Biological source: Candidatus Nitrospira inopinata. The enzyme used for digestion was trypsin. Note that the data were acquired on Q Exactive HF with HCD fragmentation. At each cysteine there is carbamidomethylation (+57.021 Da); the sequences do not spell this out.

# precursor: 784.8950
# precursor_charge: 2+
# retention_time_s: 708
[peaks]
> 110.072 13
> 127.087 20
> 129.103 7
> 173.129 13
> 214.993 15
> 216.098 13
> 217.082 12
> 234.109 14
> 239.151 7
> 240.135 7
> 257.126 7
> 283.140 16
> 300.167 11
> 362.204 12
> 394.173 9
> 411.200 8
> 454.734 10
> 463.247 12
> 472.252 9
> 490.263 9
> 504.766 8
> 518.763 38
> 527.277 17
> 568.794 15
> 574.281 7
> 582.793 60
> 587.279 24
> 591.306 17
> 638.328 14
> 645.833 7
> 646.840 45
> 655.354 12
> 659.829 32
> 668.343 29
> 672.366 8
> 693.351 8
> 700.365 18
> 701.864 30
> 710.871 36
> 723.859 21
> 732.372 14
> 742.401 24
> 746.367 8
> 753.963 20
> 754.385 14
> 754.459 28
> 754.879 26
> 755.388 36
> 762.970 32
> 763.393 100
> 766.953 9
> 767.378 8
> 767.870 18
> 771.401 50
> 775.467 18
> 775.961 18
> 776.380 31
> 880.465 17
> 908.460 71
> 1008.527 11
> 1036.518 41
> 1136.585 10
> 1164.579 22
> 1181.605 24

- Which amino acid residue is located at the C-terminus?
  Serine (S).

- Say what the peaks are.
  110.072 → imm. H
173.129 → a2
216.098 → y2-H2O
217.082 → y2-NH3
234.109 → y2
257.126 → QQ internal
300.167 → QK[+43.0058] internal
454.734 → b8^2+
472.252 → b4
518.763 → b9^2+
574.281 → b10-NH3^2+
582.793 → b10^2+
587.279 → b5
659.829 → b11-NH3^2+
668.343 → b11^2+
672.366 → a6
700.365 → b6
723.859 → b12-NH3^2+
732.372 → b12^2+
771.401 → b7
776.380 → precursor-NH3^2+
880.465 → a8
908.460 → b8
1008.527 → a9
1036.518 → b9
1136.585 → a10
1164.579 → b10

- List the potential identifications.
  1. TVDRDLAHQQK[+43.0058]QS	90%

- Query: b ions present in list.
  b4, b5, b6, b7, b8, b9, b10, b11 and b12.

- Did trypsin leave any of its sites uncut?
  After R4; 1 in total.

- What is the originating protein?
  Nicotinate phosphoribosyltransferase (pncB, A0A0S4KSZ6), residues 439 to 451.